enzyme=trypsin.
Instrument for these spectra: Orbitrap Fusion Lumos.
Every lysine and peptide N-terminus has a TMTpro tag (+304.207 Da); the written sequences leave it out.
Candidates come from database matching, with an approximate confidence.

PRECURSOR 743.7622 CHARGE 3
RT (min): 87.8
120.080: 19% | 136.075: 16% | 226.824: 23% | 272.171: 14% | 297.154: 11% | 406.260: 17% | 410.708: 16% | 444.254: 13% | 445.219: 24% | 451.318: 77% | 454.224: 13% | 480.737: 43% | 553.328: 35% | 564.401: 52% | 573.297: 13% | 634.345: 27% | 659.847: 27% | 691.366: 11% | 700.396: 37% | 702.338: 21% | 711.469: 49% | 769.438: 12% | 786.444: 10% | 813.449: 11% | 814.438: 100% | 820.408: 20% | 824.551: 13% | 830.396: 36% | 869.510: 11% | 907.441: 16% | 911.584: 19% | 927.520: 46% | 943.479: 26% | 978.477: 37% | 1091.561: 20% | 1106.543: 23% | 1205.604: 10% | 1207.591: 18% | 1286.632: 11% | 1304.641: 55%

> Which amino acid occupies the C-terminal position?
Lysine, K.

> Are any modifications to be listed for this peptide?
Negative.

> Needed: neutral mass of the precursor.
First m/z − 1.00728, then × 3: 2228.265 Da.

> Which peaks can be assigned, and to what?
mz,ion
451.318,y1
564.401,y2
711.469,y3
978.477,b7
634.345,b3
820.408,b5
1091.561,b8
911.584,y5
120.080,imm. F
907.441,b6
824.551,y4
691.366,b4
1205.604,b9

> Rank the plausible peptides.
NSQGESALNLSLFLK
Reliability: 0.99
Close rivals: n/a
Apparently also in the isolation window: TFFNLPTYLQEEATPR (3+, m/z 744.39): y2 272.171, y4 444.254, b2 553.328, y5 573.297, b3 700.396, y6 702.338, b4 814.438, y7 830.396, b5 927.520, y8 943.479, y9 1106.543, y10 1207.591, y11 1304.641